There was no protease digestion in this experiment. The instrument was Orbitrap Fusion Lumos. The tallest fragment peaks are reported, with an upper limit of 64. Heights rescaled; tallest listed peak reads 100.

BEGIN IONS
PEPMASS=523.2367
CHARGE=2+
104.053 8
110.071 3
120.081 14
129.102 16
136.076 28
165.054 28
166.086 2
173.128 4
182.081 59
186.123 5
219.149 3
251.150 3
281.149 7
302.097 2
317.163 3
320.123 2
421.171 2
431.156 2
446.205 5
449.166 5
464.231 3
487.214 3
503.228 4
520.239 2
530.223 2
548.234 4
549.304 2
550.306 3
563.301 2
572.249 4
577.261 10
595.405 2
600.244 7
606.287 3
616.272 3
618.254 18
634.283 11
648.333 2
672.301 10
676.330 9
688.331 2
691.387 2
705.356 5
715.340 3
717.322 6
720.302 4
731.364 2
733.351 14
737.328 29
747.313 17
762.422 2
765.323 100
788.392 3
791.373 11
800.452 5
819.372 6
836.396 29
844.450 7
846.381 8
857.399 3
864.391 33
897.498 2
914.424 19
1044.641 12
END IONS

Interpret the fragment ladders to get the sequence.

With a charge of 2+, the precursor at m/z 523.2367 amounts to 1044.459 Da as a neutral molecule.

y ladder, starting at 19.018 for water plus a proton, read from the C-terminus:
y1 182.081: +163.063 = Y
y2 281.149: +99.068 = V
y? 857.399: +576.250 = a stretch of undetermined residues
y? 914.424: +57.025 = G
From the final y ion to the full peptide (MH+): 131.04 = M

b series | from N-terminus | start H+ (1.007):
b? 317.163: +316.156 = a stretch of undetermined residues
b? 446.205: +129.042 = E
b? 503.228: +57.023 = G
b? 618.254: +115.026 = D
b? 765.323: +147.069 = F
b? 864.391: +99.068 = V
The gap from the last b ion to the whole peptide (MH+, less water) is 163.06, which corresponds to Y

Across the two ladders, b 317.163 to the complement of y 857.399: 128.09 = K

The assignment is MGKEGDFVY, and calculation gives its mass as 1044.459 Da.

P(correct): 0.99
Fragment assignments:
y1 +Y 182.081
y2 +V 281.149
y7 857.399
y8 +G 914.424
b3 +MGK 317.163
b4 +E 446.205
b5 +G 503.228
b6 +D 618.254
b7 +F 765.323
b8 +V 864.391
b6-H2O 600.244
b7-H2O 747.313
b8-H2O 846.381
a7 737.328
a8 836.396
int. GK 186.123
int. EGD 302.097
int. GDF 320.123
int. EGDF 449.166
immonium M 104.053
immonium F 120.081
immonium Y 136.076